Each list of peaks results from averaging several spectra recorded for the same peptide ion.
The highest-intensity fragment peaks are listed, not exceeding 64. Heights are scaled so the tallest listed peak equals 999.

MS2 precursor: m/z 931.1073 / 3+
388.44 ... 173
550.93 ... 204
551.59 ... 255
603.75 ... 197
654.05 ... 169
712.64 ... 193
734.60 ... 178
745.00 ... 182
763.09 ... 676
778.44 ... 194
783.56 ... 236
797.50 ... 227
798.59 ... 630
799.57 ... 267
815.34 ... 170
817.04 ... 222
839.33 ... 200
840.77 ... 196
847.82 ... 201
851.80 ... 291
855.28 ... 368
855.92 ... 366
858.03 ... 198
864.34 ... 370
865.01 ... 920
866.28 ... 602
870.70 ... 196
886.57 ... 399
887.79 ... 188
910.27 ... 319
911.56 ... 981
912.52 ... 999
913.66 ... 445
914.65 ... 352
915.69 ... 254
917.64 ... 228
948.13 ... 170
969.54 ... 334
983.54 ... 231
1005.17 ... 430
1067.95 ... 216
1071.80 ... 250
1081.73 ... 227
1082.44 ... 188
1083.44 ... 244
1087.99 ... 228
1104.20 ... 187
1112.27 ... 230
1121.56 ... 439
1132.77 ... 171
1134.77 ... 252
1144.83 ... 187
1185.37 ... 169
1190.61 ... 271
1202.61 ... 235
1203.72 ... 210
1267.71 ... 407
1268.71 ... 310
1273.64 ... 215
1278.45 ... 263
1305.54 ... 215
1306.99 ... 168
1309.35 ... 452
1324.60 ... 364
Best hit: [+28.0313]-DLGLTLAADALNAGYNS[+79.9663]DEEVYAAAK[+28.0313]
Confidence: 30%
Other possibilities: [+28.0313]-DLGLTLAADALNAGYNSDEEVY[+79.9663]AAAK[+28.0313] 30%; [+28.0313]-DLGLTLAADALNAGY[+79.9663]NSDEEVYAAAK[+28.0313] 30%
Identified fragments under the best match:
ion	m/z
y13++	763.09
y14++	798.59
b25++	1309.35
y18++	1005.17
b13+	1267.71
y15++	855.28
y25++ or b14+	1324.60
b10+	969.54
b13+ 13C	1268.71
y10+	1190.61
b8+	783.56
b22++	1202.61
b24++	1273.64
b7+	712.64
b11+	1082.44
y12++	734.60
y4+	388.44
y21++	1132.77
b14-H2O++	654.05

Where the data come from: Material from Arabidopsis thaliana was analysed. Fragmentation by CID. Low-resolution MS/MS; allow 0.5 m/z on fragment masses.